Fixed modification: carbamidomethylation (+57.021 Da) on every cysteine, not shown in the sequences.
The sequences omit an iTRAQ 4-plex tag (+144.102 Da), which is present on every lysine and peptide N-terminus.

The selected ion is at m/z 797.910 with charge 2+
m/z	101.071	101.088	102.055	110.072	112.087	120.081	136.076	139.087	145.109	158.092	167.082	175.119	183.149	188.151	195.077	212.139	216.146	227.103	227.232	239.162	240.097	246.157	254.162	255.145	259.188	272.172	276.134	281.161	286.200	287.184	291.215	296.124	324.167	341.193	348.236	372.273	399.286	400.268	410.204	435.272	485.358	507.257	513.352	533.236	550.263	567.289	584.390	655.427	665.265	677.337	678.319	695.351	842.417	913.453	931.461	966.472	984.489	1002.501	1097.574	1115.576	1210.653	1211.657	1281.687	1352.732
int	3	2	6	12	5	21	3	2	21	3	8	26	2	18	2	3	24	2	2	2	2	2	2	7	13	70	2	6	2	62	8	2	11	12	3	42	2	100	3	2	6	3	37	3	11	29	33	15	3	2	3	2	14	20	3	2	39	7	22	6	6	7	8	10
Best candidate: AALLAAFQPES(+79.97)PR
Reliability: almost certain, 99%
Elemental formula: C66[13C]3H112N18[15N]O22P
Monoisotopic mass: 1593.8038 Da
Share of listed intensity explained: 84%
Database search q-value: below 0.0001
From protein: Protein DOP1B (Dop1b, Q3UHQ6)
Location: 1157-1169
Order taken from the database: F7-Q8, P9-S11
Peak identities:
imm(Q) 101.07
imm(E) 102.06
imm(R-17) 112.09
imm(F) 120.08
intact tag 145.11
y1-17 158.09
y1 175.12
a1 188.15
b1 216.15
internal-PE 227.10
y2-18 254.16
y2-17 255.15
a2 259.19
y2 272.17
internal-FQ 276.13
b2 287.18
y3-98 341.19
a3 372.27
b3 400.27
a4 485.36
b4 513.35
y5-98 567.29
b5 584.39
b6 655.43
y5 665.27
y6-98 695.35
y7-98 842.42
y8-98 913.45
y9-98 984.49
y10-98 1097.57
y11-98 1210.65
y11-98+i 1211.66
y12-98 1281.69

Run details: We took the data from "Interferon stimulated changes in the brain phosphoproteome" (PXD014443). The sample originates from Mus musculus. Sample details: material: primary astrocytes; extract: singly phosphorylated peptides; fraction: 2. The digestion used trypsin. Measured on Q Exactive.